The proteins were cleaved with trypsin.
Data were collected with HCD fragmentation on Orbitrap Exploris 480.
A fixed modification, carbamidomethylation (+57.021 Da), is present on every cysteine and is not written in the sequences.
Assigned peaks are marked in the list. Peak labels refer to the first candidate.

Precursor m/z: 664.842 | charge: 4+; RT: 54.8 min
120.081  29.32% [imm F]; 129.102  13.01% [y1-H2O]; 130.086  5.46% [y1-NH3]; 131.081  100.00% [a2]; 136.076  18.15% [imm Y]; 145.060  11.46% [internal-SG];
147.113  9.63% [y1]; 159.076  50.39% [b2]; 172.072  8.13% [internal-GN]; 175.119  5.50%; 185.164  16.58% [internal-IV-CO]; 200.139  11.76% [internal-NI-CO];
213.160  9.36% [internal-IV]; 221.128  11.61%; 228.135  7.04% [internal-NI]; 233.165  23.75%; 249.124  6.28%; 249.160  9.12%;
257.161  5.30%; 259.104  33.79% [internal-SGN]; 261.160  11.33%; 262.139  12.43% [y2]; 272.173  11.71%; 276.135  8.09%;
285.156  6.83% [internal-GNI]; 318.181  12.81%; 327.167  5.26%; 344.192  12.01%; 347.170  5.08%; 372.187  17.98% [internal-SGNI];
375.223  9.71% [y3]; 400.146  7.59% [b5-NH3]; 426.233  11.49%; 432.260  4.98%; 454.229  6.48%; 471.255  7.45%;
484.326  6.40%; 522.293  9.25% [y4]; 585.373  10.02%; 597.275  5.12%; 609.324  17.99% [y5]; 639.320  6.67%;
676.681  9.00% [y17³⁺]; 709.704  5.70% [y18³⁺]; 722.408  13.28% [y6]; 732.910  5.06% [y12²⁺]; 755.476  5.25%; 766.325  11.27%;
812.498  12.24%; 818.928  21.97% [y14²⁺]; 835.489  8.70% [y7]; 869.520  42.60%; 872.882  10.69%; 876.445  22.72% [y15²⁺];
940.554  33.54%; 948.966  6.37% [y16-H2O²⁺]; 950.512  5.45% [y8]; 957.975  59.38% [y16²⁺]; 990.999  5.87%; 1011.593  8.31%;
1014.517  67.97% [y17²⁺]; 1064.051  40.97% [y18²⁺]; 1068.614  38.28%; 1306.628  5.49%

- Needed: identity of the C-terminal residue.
  Lysine, written K.

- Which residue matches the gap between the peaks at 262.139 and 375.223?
  A residue mass of 113.084, that of leucine or isoleucine (L/I), matches the observed gap of 113.084.

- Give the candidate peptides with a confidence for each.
  SASGNIVLYDGDRTKEDIISFIDK - 99%
Likely also present: IFGAAGGGLTLVPR/2 at m/z 664.89, with 175.119 (y1) | 261.160 (b2) | 272.173 (y2) | 318.181 (b3) | 484.326 (y4) | 585.373 (y5) | 755.476 (y7) | 812.498 (y8) | 869.520 (y9) | 940.554 (y10) | 1011.593 (y11) | 1068.614 (y12)